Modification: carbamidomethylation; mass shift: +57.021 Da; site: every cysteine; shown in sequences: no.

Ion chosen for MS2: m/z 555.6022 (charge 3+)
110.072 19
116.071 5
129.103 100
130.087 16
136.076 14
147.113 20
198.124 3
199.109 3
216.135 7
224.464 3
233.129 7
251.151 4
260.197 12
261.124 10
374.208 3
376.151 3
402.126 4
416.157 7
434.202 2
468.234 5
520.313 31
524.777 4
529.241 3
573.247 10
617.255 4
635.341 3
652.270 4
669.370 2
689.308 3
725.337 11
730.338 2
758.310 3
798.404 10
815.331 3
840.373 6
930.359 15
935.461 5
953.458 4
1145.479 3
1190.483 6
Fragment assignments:
147.113	y1
260.197	y2
520.313	y4
635.341	y5
798.404	y6
935.461	y7
468.234	y7^2
524.777	y8^2
725.337	y12^2
216.135	b2
617.255	b6
730.338	b7
434.202	b8^2
1145.479	b10
573.247	b10^2
129.103	y1-H2O
130.087	y1-NH3
198.124	b2-H2O
199.109	b2-NH3
233.129	PY-CO internal
251.151	LH internal
261.124	PY internal
374.208	PYI internal
376.151	YDP internal
402.126	GDND internal
416.157	HYD internal
529.241	DLHY internal
110.072	imm H
136.076	imm Y
Suggested sequence: SKGDNDLHYDPYIK, almost certain
PTMs: none; Formula: C74H109N19O25; Calculated mass: 1663.7842 Da; Bond coverage: 8 of 13; Residues the ladder does not order: S1-K2, G3-D6, P11-Y12

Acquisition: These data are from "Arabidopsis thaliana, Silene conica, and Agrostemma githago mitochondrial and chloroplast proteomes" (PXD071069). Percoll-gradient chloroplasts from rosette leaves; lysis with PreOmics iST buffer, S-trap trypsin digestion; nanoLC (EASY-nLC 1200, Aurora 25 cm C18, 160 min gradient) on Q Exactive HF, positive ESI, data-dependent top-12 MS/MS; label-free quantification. Experimental condition: organism: Arabidopsis thaliana; strain: Col-0; material: purified chloroplasts from rosette leaves; time: about 9 weeks after sowing; medium: potting mix, short day (10 h light); extract: PreOmics iST lysis, S-trap tryptic digest. The digestion used trypsin. Acquisition details: instrument Q Exactive HF, fragmentation HCD.